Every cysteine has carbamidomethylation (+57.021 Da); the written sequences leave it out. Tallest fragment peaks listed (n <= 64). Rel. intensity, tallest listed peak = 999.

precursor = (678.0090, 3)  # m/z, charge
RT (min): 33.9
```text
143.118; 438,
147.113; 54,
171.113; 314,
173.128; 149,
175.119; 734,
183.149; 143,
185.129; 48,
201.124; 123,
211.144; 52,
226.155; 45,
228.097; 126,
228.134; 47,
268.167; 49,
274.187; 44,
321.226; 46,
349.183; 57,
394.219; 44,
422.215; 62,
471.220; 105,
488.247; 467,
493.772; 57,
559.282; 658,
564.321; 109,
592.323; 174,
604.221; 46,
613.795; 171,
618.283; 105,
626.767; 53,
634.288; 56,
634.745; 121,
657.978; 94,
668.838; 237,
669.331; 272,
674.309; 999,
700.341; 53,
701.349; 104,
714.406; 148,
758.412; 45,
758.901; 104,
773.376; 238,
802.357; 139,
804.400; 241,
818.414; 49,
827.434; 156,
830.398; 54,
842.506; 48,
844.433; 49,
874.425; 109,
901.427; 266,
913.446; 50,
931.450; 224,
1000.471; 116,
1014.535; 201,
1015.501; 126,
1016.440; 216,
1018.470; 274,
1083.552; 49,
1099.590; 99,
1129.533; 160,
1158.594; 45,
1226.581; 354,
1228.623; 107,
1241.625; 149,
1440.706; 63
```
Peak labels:
143.118: a2
171.113: b2
173.128: LS-CO internal
175.119: y1
183.149: PL-CO internal
201.124: LS internal
211.144: PL internal
228.134: VQ internal
422.215: VQGH internal
471.220: y4-NH3
488.247: y4
559.282: y5
564.321: a6
592.323: b6
674.309: y6
773.376: y7
804.400: b8
874.425: y8
913.446: y9-H2O
931.450: y9
1000.471: y10-H2O
1014.535: b10
1018.470: y10
1083.552: b11-H2O
1158.594: b12
1228.623: y12
1241.625: b13-H2O
1440.706: y14
Proposed peptide: AVVQGHPDPLSGTVDAPTDR
Certainty: 0.99
Modified residues: none
Precursor error: +1.5 ppm
Share of listed intensity explained: 62%
Cleavages seen: 11 of 19
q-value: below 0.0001

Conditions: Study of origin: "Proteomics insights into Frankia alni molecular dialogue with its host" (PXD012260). Species: Frankia alni ACN14a. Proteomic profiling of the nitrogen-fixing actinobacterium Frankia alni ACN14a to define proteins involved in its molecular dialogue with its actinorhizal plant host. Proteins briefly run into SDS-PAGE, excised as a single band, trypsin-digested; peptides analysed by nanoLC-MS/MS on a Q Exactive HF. Digestion enzyme: trypsin.